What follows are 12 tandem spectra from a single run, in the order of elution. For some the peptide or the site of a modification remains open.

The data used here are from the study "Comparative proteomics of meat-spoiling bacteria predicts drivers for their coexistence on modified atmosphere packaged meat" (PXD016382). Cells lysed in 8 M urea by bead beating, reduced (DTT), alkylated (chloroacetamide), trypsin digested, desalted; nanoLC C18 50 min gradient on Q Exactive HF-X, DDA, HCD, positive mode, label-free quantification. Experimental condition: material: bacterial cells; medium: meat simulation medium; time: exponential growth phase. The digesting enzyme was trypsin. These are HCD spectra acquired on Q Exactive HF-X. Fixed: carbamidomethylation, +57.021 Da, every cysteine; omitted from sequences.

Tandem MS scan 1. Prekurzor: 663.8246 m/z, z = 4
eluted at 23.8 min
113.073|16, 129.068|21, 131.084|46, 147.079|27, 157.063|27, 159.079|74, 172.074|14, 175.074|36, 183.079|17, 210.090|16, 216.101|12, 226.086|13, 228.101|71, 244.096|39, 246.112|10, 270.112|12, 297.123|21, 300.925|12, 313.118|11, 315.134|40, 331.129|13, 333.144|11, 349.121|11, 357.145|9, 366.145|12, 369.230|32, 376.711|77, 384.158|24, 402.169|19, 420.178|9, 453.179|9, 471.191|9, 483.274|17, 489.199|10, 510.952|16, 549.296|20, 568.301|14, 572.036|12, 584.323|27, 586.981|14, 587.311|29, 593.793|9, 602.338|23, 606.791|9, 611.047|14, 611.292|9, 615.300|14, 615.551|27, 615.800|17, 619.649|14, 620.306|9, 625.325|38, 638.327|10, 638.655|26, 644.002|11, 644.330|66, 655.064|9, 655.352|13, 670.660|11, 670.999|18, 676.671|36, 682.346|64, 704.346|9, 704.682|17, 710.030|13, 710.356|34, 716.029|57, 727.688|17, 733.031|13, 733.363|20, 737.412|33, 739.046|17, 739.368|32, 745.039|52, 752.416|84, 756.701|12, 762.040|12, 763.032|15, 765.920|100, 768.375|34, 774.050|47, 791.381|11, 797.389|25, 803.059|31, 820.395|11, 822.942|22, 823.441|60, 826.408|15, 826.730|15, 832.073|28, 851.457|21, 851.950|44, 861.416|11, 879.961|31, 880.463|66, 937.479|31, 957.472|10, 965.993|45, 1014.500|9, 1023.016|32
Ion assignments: a(2) = 131.084; internal-SS-CO = 147.079; internal-SS-H2O = 157.063; b(2) = 159.079; internal-NG = 172.074; internal-SS = 175.074; internal-TN = 216.101; b(3)-H2O = 228.101; b(3) = 246.112; b(4)-H2O = 315.134; b(4) = 333.144; y(3) = 369.230; y(7) 2+ = 376.711; b(5)-H2O = 402.169; b(5) = 420.178; y(4) = 483.274; b(6)-H2O = 489.199; y(15) 3+ = 510.952; y(16) 3+ = 549.296; y(17) 3+ = 568.301; y(5) = 584.323; y(18) 3+ = 587.311; y(11) 2+ = 602.338; y(19) 3+ = 625.325; y(20) 3+ = 644.330; y(21) 3+ = 682.346; y(22) 3+ = 716.029; y(14) 2+ = 737.412; y(23) 3+ = 745.039; y(7) = 752.416; y(15) 2+ = 765.920; y(24) 3+ = 774.050; y(25) 3+ = 803.059; y(16) 2+ = 823.441; b(27) 3+ = 826.730; y(26) 3+ = 832.073; y(17) 2+ = 851.950; y(18) 2+ = 880.463; y(19) 2+ = 937.479; y(20)-NH3 2+ = 957.472; y(20) 2+ = 965.993; y(21)-NH3 2+ = 1014.500; y(21) 2+ = 1023.016
Proposed peptides:
1) ASSSSSTNGNGGN[+0.9840]GGGRPPKEPATNPPR [60%]
2) ASSSSSTNGN[+0.9840]GGNGGGRPPKEPATNPPR [35%]
Too few site-determining ions to place the modification firmly.

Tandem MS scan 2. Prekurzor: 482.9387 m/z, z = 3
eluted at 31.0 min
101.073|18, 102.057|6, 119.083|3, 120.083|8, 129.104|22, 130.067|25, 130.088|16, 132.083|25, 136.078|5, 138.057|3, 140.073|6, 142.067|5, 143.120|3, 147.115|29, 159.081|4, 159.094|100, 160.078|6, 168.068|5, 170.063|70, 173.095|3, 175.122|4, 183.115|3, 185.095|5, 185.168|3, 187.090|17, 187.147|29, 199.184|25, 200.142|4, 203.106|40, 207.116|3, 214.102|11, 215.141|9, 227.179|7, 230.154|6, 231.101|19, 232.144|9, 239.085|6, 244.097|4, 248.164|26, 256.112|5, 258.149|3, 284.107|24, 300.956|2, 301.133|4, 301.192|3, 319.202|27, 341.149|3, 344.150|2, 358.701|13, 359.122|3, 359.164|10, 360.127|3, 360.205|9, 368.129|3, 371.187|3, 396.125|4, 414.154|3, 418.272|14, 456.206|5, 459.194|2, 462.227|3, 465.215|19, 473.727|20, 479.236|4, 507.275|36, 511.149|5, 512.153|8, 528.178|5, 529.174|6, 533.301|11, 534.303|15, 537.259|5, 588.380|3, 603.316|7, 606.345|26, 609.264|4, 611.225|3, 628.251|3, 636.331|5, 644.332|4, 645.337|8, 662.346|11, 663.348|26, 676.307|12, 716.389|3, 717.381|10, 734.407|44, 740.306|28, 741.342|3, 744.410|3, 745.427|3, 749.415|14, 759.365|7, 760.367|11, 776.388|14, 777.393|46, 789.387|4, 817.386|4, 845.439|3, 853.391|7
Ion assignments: nothing assigned
Proposed peptides: no confident match

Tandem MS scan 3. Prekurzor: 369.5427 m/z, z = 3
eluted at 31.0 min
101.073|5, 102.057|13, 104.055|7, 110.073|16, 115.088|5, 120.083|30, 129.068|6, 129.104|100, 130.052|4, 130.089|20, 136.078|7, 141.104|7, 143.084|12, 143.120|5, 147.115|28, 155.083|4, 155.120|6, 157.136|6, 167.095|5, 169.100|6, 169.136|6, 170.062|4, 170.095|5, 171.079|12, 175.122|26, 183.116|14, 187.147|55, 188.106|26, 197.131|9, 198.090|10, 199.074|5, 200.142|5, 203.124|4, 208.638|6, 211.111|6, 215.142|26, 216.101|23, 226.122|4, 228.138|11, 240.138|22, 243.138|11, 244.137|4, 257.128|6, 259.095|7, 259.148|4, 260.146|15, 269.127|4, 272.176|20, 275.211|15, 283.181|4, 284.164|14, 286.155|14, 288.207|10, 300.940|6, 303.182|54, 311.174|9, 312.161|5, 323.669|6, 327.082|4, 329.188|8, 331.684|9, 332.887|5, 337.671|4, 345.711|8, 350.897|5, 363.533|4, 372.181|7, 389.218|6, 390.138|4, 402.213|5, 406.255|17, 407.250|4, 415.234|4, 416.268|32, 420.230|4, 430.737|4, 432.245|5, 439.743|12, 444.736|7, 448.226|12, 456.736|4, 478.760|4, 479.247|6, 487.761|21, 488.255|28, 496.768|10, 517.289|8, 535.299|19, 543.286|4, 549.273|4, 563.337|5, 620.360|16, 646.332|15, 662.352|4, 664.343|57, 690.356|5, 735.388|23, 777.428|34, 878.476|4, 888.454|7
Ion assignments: imm(E) = 102.057; imm(M) = 104.055; y(1)-H2O = 129.104; y(1)-NH3 = 130.089; y(1) = 147.115; a(2) = 200.142; b(2)-NH3 = 211.111; b(2) = 228.138; y(4)-H2O 2+ = 259.148; y(2) = 275.211; b(3)-H2O = 311.174; b(3)-NH3 = 312.161; y(5)-H2O 2+ = 323.669; b(3) = 329.188; parent-NH3 3+ = 363.533; internal-LEE = 372.181; y(6) 2+ = 389.218; internal-EEM = 390.138; y(3) = 406.255; y(7)-H2O 2+ = 430.737; y(7) 2+ = 439.743; y(8)-H2O 2+ = 487.761; y(8)-NH3 2+ = 488.255; y(8) 2+ = 496.768; y(4)-H2O = 517.289; y(4) = 535.299; y(5)-H2O = 646.332; y(5) = 664.343; y(6) = 777.428; y(7) = 878.476
Proposed peptides:
1) INTLEEMKK at M+1 [99%]
Monoisotopic mass: 1104.5849 Da
Explained intensity: 40%
Backbone bonds with an ion: 8 of 8

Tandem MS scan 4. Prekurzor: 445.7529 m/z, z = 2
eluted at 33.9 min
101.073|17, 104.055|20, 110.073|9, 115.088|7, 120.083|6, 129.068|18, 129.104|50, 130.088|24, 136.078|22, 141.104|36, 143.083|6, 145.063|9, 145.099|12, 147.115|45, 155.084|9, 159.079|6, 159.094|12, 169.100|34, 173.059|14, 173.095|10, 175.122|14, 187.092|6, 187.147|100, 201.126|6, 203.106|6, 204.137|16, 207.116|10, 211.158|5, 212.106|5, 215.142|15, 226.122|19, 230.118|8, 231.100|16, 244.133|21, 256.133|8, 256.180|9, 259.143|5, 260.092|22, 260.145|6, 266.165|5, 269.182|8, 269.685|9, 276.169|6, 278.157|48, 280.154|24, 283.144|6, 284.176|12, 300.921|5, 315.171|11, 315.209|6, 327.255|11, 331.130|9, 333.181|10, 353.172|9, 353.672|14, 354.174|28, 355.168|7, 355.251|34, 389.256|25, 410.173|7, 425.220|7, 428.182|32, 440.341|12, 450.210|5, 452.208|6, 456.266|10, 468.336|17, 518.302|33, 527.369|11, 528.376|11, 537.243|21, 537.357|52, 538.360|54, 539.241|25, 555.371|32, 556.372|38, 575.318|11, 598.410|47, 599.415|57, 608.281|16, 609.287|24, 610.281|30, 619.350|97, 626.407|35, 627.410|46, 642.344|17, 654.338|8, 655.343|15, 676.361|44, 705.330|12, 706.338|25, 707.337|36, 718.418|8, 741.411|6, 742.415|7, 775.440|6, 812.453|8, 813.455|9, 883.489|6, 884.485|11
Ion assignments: a(2) = 145.063; b(2) = 173.059; y(1) = 175.122; a(3) = 244.133; y(2)-NH3 = 259.143; y(2) = 276.169; b(4)-H2O = 355.168; y(3) = 389.256; y(4) = 518.302; y(5) = 619.350; y(6) = 718.418; y(7) = 775.440
Proposed peptides:
1) N[+0.9840]GVTEITR [50%]
2) NGVTEITR at M+1 [40%]
The extra dalton could be deamidation or an isotope peak.

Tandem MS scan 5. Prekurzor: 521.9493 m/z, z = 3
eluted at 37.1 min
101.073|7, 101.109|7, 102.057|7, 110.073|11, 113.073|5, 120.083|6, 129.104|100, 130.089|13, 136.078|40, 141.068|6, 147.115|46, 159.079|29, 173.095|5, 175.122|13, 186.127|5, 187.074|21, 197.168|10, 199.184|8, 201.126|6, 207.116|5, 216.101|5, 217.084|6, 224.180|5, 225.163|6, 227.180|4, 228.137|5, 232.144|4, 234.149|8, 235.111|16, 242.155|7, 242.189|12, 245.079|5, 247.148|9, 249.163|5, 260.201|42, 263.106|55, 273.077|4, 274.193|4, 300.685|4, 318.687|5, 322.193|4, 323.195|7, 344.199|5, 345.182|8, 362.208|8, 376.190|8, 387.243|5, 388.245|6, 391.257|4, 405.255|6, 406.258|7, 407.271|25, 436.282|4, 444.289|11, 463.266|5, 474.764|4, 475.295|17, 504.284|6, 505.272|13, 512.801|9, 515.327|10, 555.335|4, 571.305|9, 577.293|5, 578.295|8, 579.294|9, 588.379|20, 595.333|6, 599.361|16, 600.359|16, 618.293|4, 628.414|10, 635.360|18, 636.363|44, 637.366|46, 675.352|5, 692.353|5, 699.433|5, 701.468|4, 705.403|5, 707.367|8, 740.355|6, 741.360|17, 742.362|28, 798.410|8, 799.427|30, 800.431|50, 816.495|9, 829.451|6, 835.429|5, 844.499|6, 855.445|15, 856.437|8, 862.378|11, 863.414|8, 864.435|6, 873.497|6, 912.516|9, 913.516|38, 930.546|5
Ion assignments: imm(Q) = 101.073; imm(K) = 101.109; imm(E) = 102.057; y(1)-H2O = 129.104; y(1)-NH3 = 130.089; y(1) = 147.115; y(3)-NH3 2+ = 173.095; y(2) = 234.149; y(3)-H2O = 344.199; y(3)-NH3 = 345.182; y(3) = 362.208; y(4) = 475.295; y(5) = 588.379; b(5) = 618.293; y(6) = 701.468; y(7) = 816.495; b(7) = 862.378
Proposed peptides:
1) M[+15.9949]KVQDEDILIQSK at M+1 [90%]
Monoisotopic mass: 1561.8022 Da
Explained intensity: 22%
Backbone bonds with an ion: 8 of 12

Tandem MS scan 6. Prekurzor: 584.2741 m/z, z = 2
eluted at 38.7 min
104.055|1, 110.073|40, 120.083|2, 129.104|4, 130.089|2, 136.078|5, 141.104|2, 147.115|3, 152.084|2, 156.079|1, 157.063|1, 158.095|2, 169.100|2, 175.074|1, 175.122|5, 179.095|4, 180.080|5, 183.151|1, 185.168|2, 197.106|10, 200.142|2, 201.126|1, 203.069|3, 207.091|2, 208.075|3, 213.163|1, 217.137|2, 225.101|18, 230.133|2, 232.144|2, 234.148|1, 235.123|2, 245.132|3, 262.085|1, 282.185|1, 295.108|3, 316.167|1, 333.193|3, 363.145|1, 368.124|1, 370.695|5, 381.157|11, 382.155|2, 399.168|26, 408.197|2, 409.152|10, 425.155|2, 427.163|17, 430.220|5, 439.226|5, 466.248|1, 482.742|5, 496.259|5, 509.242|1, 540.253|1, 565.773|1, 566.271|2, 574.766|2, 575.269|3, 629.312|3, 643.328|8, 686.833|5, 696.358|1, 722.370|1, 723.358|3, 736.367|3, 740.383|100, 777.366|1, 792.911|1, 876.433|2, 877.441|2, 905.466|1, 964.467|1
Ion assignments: imm(M) = 104.055; imm(Y) = 136.078; y(1)-NH3 = 158.095; y(1) = 175.122; b(3) = 425.155; y(4) = 466.248; parent-H2O 2+ = 574.766; parent-NH3 2+ = 575.269; y(5) = 629.312; y(7) = 905.466
Proposed peptides:
1) M[+15.9949]NYIYGYAR at M+1 [50%]
2) other [50%]

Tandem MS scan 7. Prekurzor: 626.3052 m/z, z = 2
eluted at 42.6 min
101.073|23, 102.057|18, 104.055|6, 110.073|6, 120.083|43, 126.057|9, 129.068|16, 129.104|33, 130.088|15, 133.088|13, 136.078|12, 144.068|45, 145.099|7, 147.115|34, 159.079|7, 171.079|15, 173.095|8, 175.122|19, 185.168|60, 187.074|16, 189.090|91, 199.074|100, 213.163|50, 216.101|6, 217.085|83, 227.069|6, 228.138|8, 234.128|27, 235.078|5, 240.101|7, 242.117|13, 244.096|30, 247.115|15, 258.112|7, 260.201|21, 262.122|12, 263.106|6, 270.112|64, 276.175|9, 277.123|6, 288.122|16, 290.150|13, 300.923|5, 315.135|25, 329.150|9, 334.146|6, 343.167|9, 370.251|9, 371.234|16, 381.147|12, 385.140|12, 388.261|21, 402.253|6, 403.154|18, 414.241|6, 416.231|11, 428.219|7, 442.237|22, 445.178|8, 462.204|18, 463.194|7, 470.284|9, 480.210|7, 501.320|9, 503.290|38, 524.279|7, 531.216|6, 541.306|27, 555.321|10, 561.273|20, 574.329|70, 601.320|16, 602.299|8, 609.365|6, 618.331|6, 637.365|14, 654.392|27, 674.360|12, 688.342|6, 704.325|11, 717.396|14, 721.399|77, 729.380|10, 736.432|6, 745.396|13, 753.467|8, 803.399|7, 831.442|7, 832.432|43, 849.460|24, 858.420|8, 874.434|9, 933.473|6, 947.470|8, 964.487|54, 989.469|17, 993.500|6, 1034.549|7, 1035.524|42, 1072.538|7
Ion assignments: imm(Q) = 101.073; imm(F) = 120.083; y(1)-H2O = 129.104; y(1)-NH3 = 130.088; internal-TA-CO = 145.099; y(1) = 147.115; internal-AN[+0.9840]-CO = 159.079; internal-TA = 173.095; internal-AN[+0.9840] = 187.074; a(2) = 189.090; b(2)-H2O = 199.074; internal-N[+0.9840]Q-CO = 216.101; b(2) = 217.085; internal-N[+0.9840]Q = 244.096; y(2) = 260.201; b(3)-H2O = 270.112; b(3) = 288.122; internal-AN[+0.9840]Q = 315.135; internal-FAD = 334.146; y(3)-H2O = 370.251; y(3)-NH3 = 371.234; b(4)-H2O = 385.140; y(3) = 388.261; b(4) = 403.154; y(7)-H2O 2+ = 416.231; internal-ADQL = 428.219; internal-AN[+0.9840]QF = 462.204; y(4) = 503.290; b(5) = 531.216; y(5) = 574.329; y(6) = 721.399; y(7)-H2O = 831.442; y(7)-NH3 = 832.432; y(7) = 849.460; y(8)-NH3 = 947.470; y(8) = 964.487; y(9) = 1035.524
Proposed peptides:
1) DTAN[+0.9840]QFADQLK [99%]
Monoisotopic mass: 1250.5779 Da
Explained intensity: 58%
Backbone bonds with an ion: 9 of 10

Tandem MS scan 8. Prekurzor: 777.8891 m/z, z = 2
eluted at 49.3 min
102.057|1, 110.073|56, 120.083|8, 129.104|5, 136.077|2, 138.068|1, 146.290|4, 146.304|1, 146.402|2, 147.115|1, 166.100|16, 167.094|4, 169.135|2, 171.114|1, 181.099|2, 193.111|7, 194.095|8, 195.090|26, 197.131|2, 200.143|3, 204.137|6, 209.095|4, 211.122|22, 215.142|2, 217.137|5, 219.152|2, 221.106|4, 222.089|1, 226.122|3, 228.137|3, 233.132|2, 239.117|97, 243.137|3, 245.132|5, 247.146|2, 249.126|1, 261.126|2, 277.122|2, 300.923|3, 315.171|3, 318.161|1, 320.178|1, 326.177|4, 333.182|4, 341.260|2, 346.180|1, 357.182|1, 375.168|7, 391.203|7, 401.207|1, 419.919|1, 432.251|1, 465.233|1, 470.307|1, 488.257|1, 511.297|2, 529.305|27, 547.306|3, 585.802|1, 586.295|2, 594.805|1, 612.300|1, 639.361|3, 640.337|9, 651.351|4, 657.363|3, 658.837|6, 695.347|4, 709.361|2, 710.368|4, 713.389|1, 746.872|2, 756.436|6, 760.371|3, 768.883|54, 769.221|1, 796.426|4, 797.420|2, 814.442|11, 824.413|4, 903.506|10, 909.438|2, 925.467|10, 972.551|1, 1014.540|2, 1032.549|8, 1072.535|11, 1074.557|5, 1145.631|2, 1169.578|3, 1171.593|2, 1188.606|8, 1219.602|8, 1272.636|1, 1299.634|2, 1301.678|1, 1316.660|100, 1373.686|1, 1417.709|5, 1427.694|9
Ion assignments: imm(H) = 110.073; imm(F) = 120.083; imm(Y) = 136.077; a(2) = 211.122; internal-PF-CO = 217.137; b(2)-H2O = 221.106; internal-PQ = 226.122; b(2) = 239.117; internal-PF = 245.132; internal-FT = 249.126; y(2)-NH3 = 277.122; b(3)-H2O = 318.161; internal-YR = 320.178; internal-TPF = 346.180; b(6)-H2O 2+ = 357.182; y(3) = 391.203; b(4)-H2O = 465.233; y(4) = 547.306; b(5)-H2O = 612.300; y(10) 2+ = 658.837; b(11) 2+ = 695.347; y(11) 2+ = 709.361; y(5) = 710.368; parent-H2O 2+ = 768.883; y(6) = 824.413; y(7) = 925.467; y(8) = 1072.535; y(9) = 1219.602; y(10)-NH3 = 1299.634; y(10) = 1316.660; y(11) = 1417.709
Proposed peptides:
1) HTPFFTNYRPQF [99%]
Monoisotopic mass: 1553.7415 Da
Explained intensity: 61%
Backbone bonds with an ion: 10 of 11

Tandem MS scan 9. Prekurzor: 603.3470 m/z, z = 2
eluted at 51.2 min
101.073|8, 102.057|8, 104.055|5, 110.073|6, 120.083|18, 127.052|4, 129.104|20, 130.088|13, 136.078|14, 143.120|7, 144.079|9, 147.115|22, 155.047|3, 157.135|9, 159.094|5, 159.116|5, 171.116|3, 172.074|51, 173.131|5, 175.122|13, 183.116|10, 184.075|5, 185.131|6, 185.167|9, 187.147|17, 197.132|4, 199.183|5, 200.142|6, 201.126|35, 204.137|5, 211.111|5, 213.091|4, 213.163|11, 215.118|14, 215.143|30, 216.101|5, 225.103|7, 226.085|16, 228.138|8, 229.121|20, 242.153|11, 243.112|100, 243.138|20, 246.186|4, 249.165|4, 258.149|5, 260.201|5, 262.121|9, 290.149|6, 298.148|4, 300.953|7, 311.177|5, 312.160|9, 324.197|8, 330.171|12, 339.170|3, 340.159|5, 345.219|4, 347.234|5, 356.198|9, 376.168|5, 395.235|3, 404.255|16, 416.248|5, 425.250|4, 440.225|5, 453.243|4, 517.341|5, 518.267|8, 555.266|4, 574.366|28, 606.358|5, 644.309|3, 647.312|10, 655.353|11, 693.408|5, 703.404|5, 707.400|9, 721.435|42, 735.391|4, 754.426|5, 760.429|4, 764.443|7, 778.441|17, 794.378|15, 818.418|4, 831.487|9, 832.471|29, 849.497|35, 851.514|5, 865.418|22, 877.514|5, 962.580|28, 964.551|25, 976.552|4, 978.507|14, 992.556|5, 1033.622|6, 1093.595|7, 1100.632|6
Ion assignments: imm(Q) = 101.073; imm(F) = 120.083; y(1)-H2O = 129.104; y(1)-NH3 = 130.088; internal-GL-CO = 143.120; a(2) = 144.079; y(1) = 147.115; b(2)-NH3 = 155.047; internal-AI-CO = 157.135; internal-GL = 171.116; b(2) = 172.074; internal-SI-CO = 173.131; internal-SI-H2O = 183.116; internal-AI = 185.131; internal-SI = 201.126; a(3) = 215.118; b(3)-H2O = 225.103; b(3)-NH3 = 226.085; internal-GLG = 228.138; internal-IQ = 242.153; b(3) = 243.112; internal-LGS = 258.149; y(2) = 260.201; b(4)-NH3 = 339.170; y(3) = 347.234; b(4) = 356.198; y(4) = 404.255; y(8)-H2O 2+ = 416.248; y(8) 2+ = 425.250; y(5) = 517.341; y(6) = 574.366; y(7) = 721.435; y(8)-H2O = 831.487; y(8)-NH3 = 832.471; y(8) = 849.497; y(9) = 962.580; y(10) = 1033.622
Proposed peptides:
1) NGAIQFGLGSIK at M+1 [99%]
Monoisotopic mass: 1203.6612 Da
Explained intensity: 55%
Backbone bonds with an ion: 10 of 11

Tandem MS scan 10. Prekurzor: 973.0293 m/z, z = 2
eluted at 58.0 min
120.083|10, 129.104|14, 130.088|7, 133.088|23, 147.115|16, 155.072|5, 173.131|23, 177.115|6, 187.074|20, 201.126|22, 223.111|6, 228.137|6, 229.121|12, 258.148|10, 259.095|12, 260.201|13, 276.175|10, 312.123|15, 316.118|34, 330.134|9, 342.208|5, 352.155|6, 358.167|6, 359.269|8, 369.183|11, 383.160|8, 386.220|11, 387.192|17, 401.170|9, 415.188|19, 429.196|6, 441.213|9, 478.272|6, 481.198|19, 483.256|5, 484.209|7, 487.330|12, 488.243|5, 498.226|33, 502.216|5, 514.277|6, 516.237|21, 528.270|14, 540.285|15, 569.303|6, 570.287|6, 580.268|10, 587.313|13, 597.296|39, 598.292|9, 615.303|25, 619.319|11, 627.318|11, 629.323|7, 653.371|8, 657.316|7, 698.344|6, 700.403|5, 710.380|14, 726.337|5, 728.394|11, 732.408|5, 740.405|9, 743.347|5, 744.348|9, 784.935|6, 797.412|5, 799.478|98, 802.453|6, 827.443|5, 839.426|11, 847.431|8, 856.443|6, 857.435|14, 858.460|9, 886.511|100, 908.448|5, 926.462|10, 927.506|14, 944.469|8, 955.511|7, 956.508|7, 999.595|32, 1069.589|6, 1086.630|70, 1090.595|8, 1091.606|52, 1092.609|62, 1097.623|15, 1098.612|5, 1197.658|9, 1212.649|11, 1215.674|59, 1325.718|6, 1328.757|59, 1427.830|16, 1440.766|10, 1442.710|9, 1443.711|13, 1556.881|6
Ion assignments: y(1)-H2O = 129.104; y(1)-NH3 = 130.088; y(1) = 147.115; a(2) = 173.131; internal-GE = 187.074; b(2) = 201.126; internal-QV = 228.137; internal-EV = 229.121; b(3) = 258.148; internal-EE = 259.095; y(2) = 260.201; internal-GEE = 316.118; internal-EVL = 342.208; internal-EEV = 358.167; y(3) = 359.269; b(4)-H2O = 369.183; b(4) = 387.192; internal-GEEV = 415.188; internal-PSQQ = 441.213; y(4) = 487.330; a(5) = 488.243; b(5)-H2O = 498.226; b(5) = 516.237; internal-PSQQV = 540.285; a(6) = 587.313; b(6)-H2O = 597.296; b(6) = 615.303; internal-PSQQVI = 653.371; b(7)-H2O = 710.380; b(7) = 728.394; y(7) = 799.478; b(8)-H2O = 839.426; b(8) = 857.435; y(8) = 886.511; b(9)-H2O = 926.462; b(9) = 944.469; y(9) = 999.595; y(10) = 1086.630; y(11)-H2O = 1197.658; y(11) = 1215.674; y(12) = 1328.757; y(13) = 1427.830; y(14) = 1556.881
Proposed peptides:
1) SIGEEVLESLSPSQQVIK at M+2 [90%]
Monoisotopic mass: 1942.0259 Da
Explained intensity: 62%
Backbone bonds with an ion: 14 of 17

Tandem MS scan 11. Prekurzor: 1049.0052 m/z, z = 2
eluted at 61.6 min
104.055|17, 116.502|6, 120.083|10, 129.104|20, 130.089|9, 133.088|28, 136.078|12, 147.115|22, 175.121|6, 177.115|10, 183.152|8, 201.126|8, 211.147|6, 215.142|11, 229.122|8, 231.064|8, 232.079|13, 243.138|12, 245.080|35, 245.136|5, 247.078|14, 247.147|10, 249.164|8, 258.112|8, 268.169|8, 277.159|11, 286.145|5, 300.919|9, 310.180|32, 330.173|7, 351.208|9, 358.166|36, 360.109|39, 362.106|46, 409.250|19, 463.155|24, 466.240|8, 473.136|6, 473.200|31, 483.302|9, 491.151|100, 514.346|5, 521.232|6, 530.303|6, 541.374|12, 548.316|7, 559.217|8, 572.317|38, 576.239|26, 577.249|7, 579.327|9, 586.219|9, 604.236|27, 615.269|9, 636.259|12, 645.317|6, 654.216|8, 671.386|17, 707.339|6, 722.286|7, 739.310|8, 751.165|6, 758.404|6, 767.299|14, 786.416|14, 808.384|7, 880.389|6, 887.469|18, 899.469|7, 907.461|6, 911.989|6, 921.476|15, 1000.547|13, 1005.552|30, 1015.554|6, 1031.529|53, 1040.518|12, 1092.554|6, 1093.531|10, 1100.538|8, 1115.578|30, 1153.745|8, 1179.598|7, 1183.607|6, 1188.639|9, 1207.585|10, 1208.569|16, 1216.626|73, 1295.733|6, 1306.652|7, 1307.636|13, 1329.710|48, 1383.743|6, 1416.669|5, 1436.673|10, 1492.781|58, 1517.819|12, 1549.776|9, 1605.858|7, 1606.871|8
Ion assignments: imm(M) = 104.055; y(1)-H2O = 129.104; y(1)-NH3 = 130.089; imm(Y) = 136.078; y(1) = 147.115; internal-DL-CO = 201.126; internal-LT = 215.142; internal-DL = 229.122; internal-DD = 231.064; internal-EI = 243.138; internal-DE = 245.080; b(2) = 247.078; internal-IY-CO = 249.164; internal-IY = 277.159; y(2) = 310.180; internal-LTD = 330.173; internal-DEI = 358.166; internal-DDE = 360.109; b(3) = 362.106; y(3) = 409.250; a(4) = 463.155; b(4)-H2O = 473.136; b(4) = 491.151; internal-DEIY = 521.232; y(4) = 572.317; a(5) = 576.239; b(5) = 604.236; y(5) = 671.386; a(6) = 739.310; b(6) = 767.299; y(6) = 786.416; b(7) = 880.389; y(7) = 887.469; y(8) = 1000.547; y(9) = 1115.578; y(10) = 1216.626; y(11) = 1329.710; y(12) = 1492.781; y(13) = 1605.858; y(13) isotope = 1606.871
Proposed peptides:
1) MDDEIYLTDLTDVYVYK at M+1 [99%]
Monoisotopic mass: 2094.9707 Da
Explained intensity: 60%
Backbone bonds with an ion: 15 of 16

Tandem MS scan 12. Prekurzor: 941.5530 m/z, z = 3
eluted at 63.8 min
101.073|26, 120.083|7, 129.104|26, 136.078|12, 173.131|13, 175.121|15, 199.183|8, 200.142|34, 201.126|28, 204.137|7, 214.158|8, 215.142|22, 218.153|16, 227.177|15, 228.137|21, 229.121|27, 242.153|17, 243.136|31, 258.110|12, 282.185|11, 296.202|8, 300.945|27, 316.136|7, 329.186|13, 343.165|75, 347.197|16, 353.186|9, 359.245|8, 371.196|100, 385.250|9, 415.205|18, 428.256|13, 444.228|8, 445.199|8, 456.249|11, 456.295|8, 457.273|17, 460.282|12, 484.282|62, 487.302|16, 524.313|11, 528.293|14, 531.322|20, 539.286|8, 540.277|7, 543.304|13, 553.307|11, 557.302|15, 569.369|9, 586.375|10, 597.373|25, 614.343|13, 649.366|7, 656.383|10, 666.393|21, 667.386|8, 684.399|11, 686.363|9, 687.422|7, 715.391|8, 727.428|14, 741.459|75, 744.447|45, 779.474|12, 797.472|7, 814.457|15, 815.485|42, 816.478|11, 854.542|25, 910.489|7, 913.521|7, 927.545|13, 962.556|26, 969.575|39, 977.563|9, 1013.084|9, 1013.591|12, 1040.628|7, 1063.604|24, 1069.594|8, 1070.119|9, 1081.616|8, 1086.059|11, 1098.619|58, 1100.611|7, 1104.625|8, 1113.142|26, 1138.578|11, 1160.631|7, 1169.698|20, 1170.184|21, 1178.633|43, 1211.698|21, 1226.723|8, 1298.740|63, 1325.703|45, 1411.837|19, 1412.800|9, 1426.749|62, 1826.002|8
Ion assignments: imm(Q) = 101.073; y(1)-H2O = 129.104; y(2)-H2O = 200.142; y(2)-NH3 = 201.126; a(2) = 215.142; y(2) = 218.153; b(2) = 243.136; internal-PIA = 282.185; internal-PAM[+15.9949] = 316.136; y(3)-H2O = 329.186; y(3) = 347.197; b(3)-H2O = 353.186; b(3) = 371.196; internal-ISIA = 385.250; internal-PAM[+15.9949]V = 415.205; internal-SIED = 445.199; y(4) = 460.282; b(4) = 484.282; internal-PIALE = 524.313; internal-PAM[+15.9949]VI = 528.293; y(5) = 531.322; a(5) = 569.369; b(5) = 597.373; b(12) 2+ = 656.383; b(6)-H2O = 666.393; b(6)-NH3 = 667.386; b(6) = 684.399; y(7) = 741.459; b(7)-H2O = 779.474; y(8) = 854.542; y(17) 2+ = 913.521; y(9) = 969.575; y(18) 2+ = 977.563; y(19) 2+ = 1013.084; y(19) 2+ isotope = 1013.591; y(10) = 1098.619; y(21)-NH3 2+ = 1104.625; y(21) 2+ = 1113.142; y(22) 2+ = 1169.698; y(11) = 1211.698; y(12) = 1298.740; y(13) = 1411.837; y(17) = 1826.002
Proposed peptides:
1) LEQIISIAKPAM[+15.9949]VISIEDLPIALEAK at M+1 [98%]
Monoisotopic mass: 2820.5922 Da
Explained intensity: 52%
Backbone bonds with an ion: 20 of 25